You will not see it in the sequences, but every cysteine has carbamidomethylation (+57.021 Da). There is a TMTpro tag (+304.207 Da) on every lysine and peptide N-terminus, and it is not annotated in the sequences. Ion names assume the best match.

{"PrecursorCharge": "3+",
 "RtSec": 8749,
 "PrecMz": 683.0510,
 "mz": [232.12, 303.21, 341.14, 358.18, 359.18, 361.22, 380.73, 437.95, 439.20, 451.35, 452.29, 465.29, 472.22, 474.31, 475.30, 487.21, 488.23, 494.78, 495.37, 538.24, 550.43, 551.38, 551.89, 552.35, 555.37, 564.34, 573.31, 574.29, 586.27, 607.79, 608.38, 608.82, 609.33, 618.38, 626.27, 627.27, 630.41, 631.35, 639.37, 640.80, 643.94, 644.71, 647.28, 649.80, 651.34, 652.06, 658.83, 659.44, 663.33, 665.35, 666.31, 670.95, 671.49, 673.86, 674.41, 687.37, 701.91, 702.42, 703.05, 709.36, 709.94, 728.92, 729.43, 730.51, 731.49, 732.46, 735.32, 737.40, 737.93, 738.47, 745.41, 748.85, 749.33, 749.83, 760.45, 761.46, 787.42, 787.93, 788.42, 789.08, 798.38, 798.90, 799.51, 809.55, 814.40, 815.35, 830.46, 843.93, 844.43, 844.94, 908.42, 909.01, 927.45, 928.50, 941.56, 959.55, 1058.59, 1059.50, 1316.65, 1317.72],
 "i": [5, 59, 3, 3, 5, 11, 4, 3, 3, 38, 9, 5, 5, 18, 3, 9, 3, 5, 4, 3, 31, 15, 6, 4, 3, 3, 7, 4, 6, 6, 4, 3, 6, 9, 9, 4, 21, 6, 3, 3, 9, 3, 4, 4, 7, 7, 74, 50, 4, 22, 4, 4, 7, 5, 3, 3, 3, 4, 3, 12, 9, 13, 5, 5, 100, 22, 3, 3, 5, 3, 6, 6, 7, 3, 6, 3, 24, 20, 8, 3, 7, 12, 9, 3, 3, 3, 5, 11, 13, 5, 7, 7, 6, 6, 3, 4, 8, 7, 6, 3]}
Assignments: 232.12 (y2 +GR); 361.22 (y3 +E); 474.31 (y4 +L); 573.31 (y5 +V); 630.41 (y6 +G); 830.46 (y8 +VT); 959.55 (y9 +E); 618.38 (b3 +AEL); 609.33 (b8++); 709.36 (b10++ +VT); 737.93 (b11++ +G); 787.42 (b12++ +V); 844.43 (b13++ +L); 555.37 (y5-H2O); 728.92 (b11-H2O++); 658.83 (y12++ or b9++); 731.49 (b4 or y7); 475.30 (y4 isotope); 631.35 (y6 isotope)
First choice: AELIPLM(+15.99)EVTGVLEGR, probability 0.98
PTMs: oxidation on M7
Calculated monoisotopic mass: 2046.1356 Da
Intensity explained: 35%
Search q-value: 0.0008
Taxon: Homo sapiens
Residues the ladder does not order: A1-L3, I4-M7, V9-T10, G15-R16

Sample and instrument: The sample derives from Homo sapiens. Sample details: strain: Ramos; material: cells; extract: streptavidin enrichment of probe-labelled proteins (protein-directed ABPP); method: TMT multiplex, MS3, Orbitrap; multiplexed conditions: DMSO or competitors FWG-1A, FWG-1B, FWG-2A, FWG-2B (50 µM, 3 h) followed by alkyne probes FWG-3A, FWG-3B, FWG-4A, FWG-4B (10 µM, 1 h); fraction: 07. Protein digestion was performed with trypsin. Fragmentation: CID. MS2 resolution: low (0.5 m/z tolerance).